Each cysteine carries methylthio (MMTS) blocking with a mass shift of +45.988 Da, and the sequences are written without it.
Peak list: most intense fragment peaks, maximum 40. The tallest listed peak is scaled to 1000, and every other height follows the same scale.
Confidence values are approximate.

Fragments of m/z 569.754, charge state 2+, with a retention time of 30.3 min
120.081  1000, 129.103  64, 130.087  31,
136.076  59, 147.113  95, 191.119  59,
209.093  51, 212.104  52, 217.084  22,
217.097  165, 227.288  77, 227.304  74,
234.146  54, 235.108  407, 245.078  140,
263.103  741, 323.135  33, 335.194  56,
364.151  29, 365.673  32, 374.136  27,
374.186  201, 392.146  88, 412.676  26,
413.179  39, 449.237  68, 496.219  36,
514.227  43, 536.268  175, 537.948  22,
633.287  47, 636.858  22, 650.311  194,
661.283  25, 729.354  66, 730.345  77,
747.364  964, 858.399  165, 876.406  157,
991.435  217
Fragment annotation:
y1 +K 147.113
y2 +S 234.146
y3 +T 335.194
y4 +N 449.237
y5 +S 536.268
y6 +N 650.311
y7 +P 747.364
y7(2+) 374.186
y8 +E 876.406
y9 +D 991.435
y9(2+) 496.219
b2 +FD 263.103
b3 +E 392.146
y1-18 129.103
y1-17 130.087
y6-17 633.287
y7-18 729.354
y7-17 730.345
y7-17(2+) 365.673
y8-18 858.399
b3-18 374.136
a2 235.108
a3 364.151
PN internal 212.104
DE-28 internal 217.084
DE internal 245.078
PNSN internal 413.179
PNSNT internal 514.227
Imm-F 120.081
Proposed sequence: FDEPNSNTSK 99%
Mods: none
Calculated monoisotopic mass: 1137.4938 Da
Order taken from the database: none

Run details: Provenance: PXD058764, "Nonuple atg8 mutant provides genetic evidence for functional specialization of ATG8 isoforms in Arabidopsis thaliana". Sampled organism(s): Arabidopsis thaliana. The sample: strain: Col-0; material: seedlings, 7-day-old; extract: streptavidin pull-down of biotinylated proteins, on-bead trypsin digest. Digestion protease: trypsin. The instrument in this experiment was Orbitrap Exploris 480; ions were fragmented by HCD.